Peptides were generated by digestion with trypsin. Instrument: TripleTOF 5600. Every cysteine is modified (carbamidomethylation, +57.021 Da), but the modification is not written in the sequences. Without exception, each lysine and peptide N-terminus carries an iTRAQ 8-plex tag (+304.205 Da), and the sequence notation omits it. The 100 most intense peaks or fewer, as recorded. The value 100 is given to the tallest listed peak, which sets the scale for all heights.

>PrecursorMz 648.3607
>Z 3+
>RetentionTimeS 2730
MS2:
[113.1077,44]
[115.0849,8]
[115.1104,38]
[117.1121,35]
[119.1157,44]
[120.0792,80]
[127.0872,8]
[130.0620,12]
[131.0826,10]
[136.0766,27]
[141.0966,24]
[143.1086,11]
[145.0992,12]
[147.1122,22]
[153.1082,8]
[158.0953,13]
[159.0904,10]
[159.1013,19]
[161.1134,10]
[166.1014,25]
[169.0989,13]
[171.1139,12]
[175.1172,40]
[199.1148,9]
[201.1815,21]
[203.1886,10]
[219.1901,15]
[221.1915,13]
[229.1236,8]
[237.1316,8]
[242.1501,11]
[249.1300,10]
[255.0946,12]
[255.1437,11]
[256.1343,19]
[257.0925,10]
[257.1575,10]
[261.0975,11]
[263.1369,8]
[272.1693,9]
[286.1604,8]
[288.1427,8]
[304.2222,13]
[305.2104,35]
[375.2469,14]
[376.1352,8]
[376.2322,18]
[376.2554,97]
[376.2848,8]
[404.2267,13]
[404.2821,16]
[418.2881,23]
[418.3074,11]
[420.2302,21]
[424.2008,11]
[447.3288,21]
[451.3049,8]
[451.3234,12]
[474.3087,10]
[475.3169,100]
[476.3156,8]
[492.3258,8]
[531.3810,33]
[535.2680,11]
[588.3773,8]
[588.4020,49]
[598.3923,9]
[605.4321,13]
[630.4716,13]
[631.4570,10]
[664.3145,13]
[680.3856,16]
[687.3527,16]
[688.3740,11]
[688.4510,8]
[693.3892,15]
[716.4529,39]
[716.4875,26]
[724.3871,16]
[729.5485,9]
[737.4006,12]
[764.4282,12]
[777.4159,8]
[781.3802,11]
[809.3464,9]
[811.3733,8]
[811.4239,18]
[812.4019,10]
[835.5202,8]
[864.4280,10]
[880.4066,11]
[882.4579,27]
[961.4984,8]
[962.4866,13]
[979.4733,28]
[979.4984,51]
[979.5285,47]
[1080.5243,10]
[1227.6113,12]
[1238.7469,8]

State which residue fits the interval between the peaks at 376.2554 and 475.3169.
A difference of 99.0615 is observed; it matches valine (V), residue mass 99.0684.

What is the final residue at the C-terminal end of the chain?
R = arginine.

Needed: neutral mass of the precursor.
The m/z less the proton mass (1.00728), all multiplied by 3, is 1942.060 Da.

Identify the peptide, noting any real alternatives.
AVLQFTPASWTYVR
Confidence: very high

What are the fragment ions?
reporter 113.1077
reporter 115.1104
reporter 117.1121
reporter 119.1157
imm(Y) 136.0766
y1-NH3 158.0953
imm(W) 159.0904
y1 175.1172
y2-NH3 257.1575
tag ion 305.2104
b1 376.2554
y3-NH3 420.2302
a2 447.3288
b2 475.3169
b2 M+1 476.3156
b3 588.4020
b4 716.4529
y5 724.3871
y6 811.4239
y7-H2O 864.4280
y7 882.4579
y8-H2O 961.4984
y8-NH3 962.4866
y8 979.4984
y10 1227.6113

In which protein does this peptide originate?
Phosphatidylserine synthase (PTDSS1, A0ABI7YRR2), residues 263 to 276.